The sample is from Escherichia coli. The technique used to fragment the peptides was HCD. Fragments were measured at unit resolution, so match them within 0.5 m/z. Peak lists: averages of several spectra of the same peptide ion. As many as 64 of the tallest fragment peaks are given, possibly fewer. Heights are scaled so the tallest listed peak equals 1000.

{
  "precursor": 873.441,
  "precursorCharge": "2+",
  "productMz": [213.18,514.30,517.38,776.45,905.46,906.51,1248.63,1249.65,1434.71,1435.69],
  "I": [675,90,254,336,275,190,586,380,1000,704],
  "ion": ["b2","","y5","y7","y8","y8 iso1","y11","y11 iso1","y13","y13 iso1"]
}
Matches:
* VLVGELDDEQMAALSR 90%
Elemental formula: C73H124N20O27S
Monoisotopic mass: 1744.8665 Da
Bonds covered: 6 of 15
Source protein: Protein SopB (sopB, P62558)
Order not shown by the fragments: V1-L2, G4-E5, L6-D8, Q10-M11, A12-R16